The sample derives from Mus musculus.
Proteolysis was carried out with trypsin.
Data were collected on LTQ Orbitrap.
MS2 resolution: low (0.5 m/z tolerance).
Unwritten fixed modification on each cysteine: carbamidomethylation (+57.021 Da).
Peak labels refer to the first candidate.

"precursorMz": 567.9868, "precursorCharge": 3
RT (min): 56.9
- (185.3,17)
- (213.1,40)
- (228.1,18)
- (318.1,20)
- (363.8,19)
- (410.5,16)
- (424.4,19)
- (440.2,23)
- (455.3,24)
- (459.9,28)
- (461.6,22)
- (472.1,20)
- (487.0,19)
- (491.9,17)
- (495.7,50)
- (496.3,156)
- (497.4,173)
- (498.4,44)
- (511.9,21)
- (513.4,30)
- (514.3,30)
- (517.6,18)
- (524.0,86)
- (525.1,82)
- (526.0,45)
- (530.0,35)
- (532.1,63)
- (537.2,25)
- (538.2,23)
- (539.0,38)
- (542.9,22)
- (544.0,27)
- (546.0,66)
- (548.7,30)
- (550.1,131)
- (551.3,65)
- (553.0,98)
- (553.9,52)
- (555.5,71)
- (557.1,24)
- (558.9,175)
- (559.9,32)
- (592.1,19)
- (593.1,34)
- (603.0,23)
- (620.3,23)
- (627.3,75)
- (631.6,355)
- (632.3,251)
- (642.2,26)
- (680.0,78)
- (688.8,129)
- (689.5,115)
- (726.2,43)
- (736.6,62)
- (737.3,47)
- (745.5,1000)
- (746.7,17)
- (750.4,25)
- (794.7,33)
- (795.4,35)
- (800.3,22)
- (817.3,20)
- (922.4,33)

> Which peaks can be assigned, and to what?
* 213.1 = b2
* 440.2 = b4
* 497.4 = y12(3+)
* 537.2 = b5
* 603.0 = b11(2+)
* 627.3 = y4
* 631.6 = y10(2+)
* 688.8 = y11(2+)
* 745.5 = y12(2+)
* 922.4 = y7

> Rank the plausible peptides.
IVLNPDKPVVEWHR
Probability: 0.90